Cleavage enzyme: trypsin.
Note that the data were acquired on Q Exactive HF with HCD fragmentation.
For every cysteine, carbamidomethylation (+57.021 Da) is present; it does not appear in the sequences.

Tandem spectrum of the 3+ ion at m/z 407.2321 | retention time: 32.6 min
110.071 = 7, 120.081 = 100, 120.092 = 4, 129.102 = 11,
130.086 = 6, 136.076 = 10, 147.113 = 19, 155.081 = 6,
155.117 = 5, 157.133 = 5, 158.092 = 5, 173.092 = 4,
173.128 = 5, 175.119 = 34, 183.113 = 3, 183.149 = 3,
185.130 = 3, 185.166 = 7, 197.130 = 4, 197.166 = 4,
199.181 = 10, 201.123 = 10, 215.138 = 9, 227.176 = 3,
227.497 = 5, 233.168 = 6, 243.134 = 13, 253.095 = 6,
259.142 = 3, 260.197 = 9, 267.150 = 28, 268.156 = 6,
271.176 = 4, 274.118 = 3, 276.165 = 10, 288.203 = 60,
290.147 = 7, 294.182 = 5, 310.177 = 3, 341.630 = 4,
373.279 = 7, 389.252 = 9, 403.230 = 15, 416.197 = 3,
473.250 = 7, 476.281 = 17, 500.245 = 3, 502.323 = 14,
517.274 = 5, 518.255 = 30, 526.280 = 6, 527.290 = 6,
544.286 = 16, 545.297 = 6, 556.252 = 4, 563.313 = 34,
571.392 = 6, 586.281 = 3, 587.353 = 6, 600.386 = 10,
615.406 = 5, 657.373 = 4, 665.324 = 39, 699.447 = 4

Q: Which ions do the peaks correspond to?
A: {"y1-NH3": 158.092, "y1": 175.119, "y2-NH3": 259.142, "y2": 276.165, "y3": 389.252, "b4": 473.250, "y4": 476.281, "b5-H2O": 526.280, "b5": 544.286, "y5-H2O": 545.297, "y5": 563.313, "b6": 657.373}

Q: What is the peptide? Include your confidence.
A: KSWAALSSLTR (prob. 0.99)

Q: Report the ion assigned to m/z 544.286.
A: Peak at m/z 544.286, assigned b5: the first 5 residues (KSWAA), charge 1+.

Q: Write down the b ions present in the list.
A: b4, b5 and b6.

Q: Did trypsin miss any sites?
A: Missed cleavage count: 1; located after K1.